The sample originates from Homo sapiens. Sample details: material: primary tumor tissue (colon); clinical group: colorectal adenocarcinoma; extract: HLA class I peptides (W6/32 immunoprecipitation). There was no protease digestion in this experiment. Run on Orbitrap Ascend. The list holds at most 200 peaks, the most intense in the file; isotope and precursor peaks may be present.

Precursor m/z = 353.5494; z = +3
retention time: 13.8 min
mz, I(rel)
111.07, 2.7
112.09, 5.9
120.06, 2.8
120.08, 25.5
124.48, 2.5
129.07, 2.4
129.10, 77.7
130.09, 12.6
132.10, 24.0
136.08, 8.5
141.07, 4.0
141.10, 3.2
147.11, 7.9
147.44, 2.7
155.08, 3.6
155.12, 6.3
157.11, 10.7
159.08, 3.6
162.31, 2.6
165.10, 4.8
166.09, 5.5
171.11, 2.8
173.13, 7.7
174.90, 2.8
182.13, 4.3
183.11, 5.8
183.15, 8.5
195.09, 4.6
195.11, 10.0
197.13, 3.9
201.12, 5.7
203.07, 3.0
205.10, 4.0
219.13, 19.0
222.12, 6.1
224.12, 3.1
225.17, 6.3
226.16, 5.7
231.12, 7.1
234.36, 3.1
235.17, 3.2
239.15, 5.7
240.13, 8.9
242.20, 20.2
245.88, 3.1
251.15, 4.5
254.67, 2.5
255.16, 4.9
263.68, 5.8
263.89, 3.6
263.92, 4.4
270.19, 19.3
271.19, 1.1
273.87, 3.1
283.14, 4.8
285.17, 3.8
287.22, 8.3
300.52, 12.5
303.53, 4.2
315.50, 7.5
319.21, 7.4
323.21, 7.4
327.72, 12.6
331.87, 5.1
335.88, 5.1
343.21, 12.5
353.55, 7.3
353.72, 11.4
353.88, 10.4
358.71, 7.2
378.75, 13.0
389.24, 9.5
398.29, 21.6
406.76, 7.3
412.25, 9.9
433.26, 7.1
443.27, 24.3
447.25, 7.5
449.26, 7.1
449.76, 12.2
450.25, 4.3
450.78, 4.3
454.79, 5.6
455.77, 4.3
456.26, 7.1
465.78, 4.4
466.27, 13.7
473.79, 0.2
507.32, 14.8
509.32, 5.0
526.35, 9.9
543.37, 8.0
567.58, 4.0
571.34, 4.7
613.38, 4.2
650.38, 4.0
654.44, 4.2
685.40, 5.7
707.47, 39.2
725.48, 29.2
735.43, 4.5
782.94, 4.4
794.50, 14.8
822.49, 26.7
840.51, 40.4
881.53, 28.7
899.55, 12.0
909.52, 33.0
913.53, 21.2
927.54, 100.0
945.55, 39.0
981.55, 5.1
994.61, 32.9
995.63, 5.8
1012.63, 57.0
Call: RIKQKADSL
Conf.: confident
Precursor error: +1.9 ppm
Intensity explained: 34%
Cleavages seen: 7 of 8
Protein match: Laminin subunit gamma-2 (LAMC2, Q13753)
Taxon: Homo sapiens
Observed mass: 1057.626 Da
Residues whose order the peaks leave open: R1-I2
Peaks accounted for:
y1: 132.10
y2: 219.13
b2: 270.19
b3: 398.29
b4: 526.35
b4++: 263.68
b5: 654.44
b5++: 327.72
b6: 725.48
b7: 840.51
b8: 927.54
y2-H2O: 201.12
b4-NH3: 509.32
b4-H2O++: 254.67
b4-NH3++: 255.16
b5-NH3++: 319.21
b6-H2O: 707.47
b8-H2O: 909.52
a2: 242.20
a8: 899.55
p+++: 353.55
immonium R-NH3: 112.09